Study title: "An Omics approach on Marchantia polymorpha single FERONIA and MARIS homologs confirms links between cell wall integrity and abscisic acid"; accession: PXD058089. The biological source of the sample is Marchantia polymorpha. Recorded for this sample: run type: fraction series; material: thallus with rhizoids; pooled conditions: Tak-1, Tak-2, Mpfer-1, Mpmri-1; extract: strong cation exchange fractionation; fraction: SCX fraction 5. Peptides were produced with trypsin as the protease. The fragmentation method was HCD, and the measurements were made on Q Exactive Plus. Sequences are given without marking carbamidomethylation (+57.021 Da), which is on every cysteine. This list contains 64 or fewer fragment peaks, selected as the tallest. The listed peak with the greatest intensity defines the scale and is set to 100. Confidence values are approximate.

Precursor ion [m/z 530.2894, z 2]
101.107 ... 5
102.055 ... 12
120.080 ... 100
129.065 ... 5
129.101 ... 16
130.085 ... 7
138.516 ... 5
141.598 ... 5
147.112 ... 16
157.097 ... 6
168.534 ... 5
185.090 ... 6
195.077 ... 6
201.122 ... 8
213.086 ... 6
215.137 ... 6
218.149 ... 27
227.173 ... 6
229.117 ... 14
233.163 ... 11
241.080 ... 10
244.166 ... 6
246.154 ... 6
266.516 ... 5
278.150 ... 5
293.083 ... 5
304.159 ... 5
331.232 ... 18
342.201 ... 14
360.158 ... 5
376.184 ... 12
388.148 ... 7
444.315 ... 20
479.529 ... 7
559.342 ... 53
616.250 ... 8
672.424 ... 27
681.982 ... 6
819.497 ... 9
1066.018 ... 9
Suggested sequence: (pyro)-QEFLDILAK
Assignment confidence: confident
Molecular formula: C50H78N10O15; Monoisotopic mass: 1058.5648 Da; Share of listed intensity explained: 76%; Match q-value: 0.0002; Precursor neutral mass: 1058.564 Da; Residues the ladder does not order: Q1-E2
Fragment annotation: {"imm(K)": 101.107, "imm(E)": 102.055, "imm(F)": 120.080, "y1-H2O": 129.101, "y1-NH3": 130.085, "y1": 147.112, "y2-NH3": 201.122, "a2": 213.086, "y2": 218.149, "int(IL)": 227.173, "int(LD)": 229.117, "b2": 241.080, "y3": 331.232, "int(LDI)": 342.201, "int(FLD)": 376.184, "b3": 388.148, "y4": 444.315, "y5": 559.342, "y6": 672.424, "y7": 819.497}